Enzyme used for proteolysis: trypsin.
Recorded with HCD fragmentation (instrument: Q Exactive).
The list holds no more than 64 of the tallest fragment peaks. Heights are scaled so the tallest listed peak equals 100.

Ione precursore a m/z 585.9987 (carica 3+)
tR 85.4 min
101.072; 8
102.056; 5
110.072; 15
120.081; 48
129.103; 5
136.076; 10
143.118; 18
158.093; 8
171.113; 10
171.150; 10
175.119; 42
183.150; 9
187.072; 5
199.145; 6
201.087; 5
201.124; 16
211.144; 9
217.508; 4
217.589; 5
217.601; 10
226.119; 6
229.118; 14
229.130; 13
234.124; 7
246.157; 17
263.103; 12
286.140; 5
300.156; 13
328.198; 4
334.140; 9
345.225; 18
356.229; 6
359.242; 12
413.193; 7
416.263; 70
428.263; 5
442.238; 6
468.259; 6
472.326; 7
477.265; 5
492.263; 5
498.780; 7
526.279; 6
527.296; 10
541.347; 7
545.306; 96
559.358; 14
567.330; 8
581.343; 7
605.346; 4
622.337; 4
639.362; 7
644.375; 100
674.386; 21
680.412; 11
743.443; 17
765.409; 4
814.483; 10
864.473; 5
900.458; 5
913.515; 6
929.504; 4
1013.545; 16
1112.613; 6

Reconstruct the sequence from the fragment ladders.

At charge 3+, a precursor m/z of 585.9987 gives a neutral mass of 1754.974 Da.

y series, C-terminal end first, starting from the mass of water plus a proton (19.018):
y1 175.119: +156.101 = R
y2 246.157: +71.038 = A
y3 345.225: +99.068 = V
y4 416.263: +71.038 = A
y5 545.306: +129.043 = E
y6 644.375: +99.069 = V
y7 743.443: +99.068 = V
y8 814.483: +71.040 = A
y9 929.504: +115.021 = D
From the last y ion to the whole peptide (MH+): 826.48 = a gap (residues unknown)

Take a proton (1.007) as the start and read the b series from the N-terminus:
b2 211.144: +210.137 = a gap (could be L/I + P, in either order)
b(n) 581.343: +370.199 = a gap (residues unknown)
b(n) 680.412: +99.069 = V
b(n) 1013.545: +333.133 = a gap (could be F + W, or M(+15.99) + W, in either order)
b(n) 1112.613: +99.068 = V

The complement of y 929.504 lies 147.07 from b 680.412: F

These singly charged ions give only part of the sequence: [210.137 Da][370.199 Da]VFDAVVEAVAR.

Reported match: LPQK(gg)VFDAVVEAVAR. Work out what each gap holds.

The gap of 210.137 is LP, calculated 210.137.
The gap of 370.199 is QK(gg), calculated 370.196.
Peptide mass: 1754.968 Da (calculated).

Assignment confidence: 99%
Matched peaks: {"y6": 644.375, "y5": 545.306, "y4": 416.263, "imm. F": 120.081, "y1": 175.119, "y3": 345.225, "int. AV-CO": 143.118, "y7": 743.443, "y2": 246.157, "int. VE-CO": 201.124, "b8": 1013.545, "int. VE": 229.118, "y2-NH3": 229.130, "int. VEA": 300.156, "int. FD": 263.103, "b5": 680.412, "int. AV": 171.113, "y5-H2O": 527.296, "int. VV-CO": 171.150, "y8": 814.483, "a2": 183.150, "b2": 211.144, "int. FDA": 334.140, "imm. Q": 101.072, "int. PQK(gg)V": 567.330, "y1-NH3": 158.093, "b4": 581.343, "int. VV": 199.145, "b9": 1112.613, "int. PQ": 226.119, "int. PQK(gg)": 468.259, "int. DA": 187.072, "imm. E": 102.056, "int. DAV": 286.140, "int. EA": 201.087, "y9": 929.504, "y3-NH3": 328.198}